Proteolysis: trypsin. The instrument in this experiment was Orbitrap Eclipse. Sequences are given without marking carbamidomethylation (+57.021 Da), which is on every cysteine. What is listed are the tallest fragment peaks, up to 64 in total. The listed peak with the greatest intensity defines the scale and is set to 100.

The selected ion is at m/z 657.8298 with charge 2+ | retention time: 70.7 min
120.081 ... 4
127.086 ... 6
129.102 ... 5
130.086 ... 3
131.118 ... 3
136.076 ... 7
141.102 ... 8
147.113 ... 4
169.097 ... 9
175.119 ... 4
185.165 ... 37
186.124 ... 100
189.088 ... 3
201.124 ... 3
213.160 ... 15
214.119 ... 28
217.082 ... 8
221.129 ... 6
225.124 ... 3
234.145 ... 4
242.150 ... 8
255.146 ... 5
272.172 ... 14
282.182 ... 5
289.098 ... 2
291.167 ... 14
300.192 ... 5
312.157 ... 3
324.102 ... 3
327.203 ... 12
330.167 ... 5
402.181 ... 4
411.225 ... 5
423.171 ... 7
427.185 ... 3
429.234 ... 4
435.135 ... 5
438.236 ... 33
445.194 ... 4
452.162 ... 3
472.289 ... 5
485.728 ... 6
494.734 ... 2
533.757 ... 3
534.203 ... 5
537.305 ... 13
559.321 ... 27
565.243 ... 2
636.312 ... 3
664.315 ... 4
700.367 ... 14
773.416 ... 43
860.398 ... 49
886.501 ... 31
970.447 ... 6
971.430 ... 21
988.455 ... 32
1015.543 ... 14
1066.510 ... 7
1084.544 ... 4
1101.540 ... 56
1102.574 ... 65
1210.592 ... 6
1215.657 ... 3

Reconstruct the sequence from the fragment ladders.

With m/z 657.8298 and charge 2+, the precursor has a neutral mass of 1313.645 Da.

y series, C-terminal residue first, counted from water plus a proton (19.018):
y1 147.113: +128.095 = K
y2 234.145: +87.032 = S
y3 291.167: +57.022 = G
y4 438.236: +147.069 = F
y5 537.305: +99.069 = V
y6 700.367: +163.062 = Y
y7 860.398: +160.031 = C(+57.02)
y8 988.455: +128.057 = Q
y9 1101.540: +113.085 = L/I
Mass difference, last y ion to MH+: 213.11 = tentatively G + R, or N + V, order unknown

The b ions, taken from the N-terminus, build up from a proton (1.007):
b2 214.119: +213.112 = tentatively G + R, or N + V, order unknown
b3 327.203: +113.084 = L/I

What the steps support is <213.112>LQCYVFGSK; they leave the rest open. I and L are not distinguished.

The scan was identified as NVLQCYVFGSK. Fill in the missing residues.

213.112: NV, 213.111 by calculation
Total: 1313.644 Da calculated, 1313.645 Da from the precursor.

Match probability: 99%
Peak labels: a2 at 186.124; y9 at 1101.540; y7 at 860.398; y4 at 438.236; y8 at 988.455; b2 at 214.119; y8-NH3 at 971.430; y6 at 700.367; y3 at 291.167; y5 at 537.305; b3 at 327.203; internal LQ at 242.150; imm(Y) at 136.076; internal CYV at 423.171; y8-H2O(2+) at 485.728; y8-H2O at 970.447; y1-H2O at 129.102; y1 at 147.113; imm(F) at 120.081; y2 at 234.145; internal LQC at 402.181; internal CY at 324.102; internal QCY at 452.162; y1-NH3 at 130.086; y8(2+) at 494.734; internal QC at 289.098; internal LQCY at 565.243
Likely interfering peptide: VLSELDVSSIPR [z=2] - y1 at 175.119; b2 at 213.160; y2 at 272.172; b3 at 300.192; b4 at 429.234; y4 at 472.289; y5 at 559.321; y7 at 773.416; y8 at 886.501; y9 at 1015.543; y10 at 1102.574; y11 at 1215.657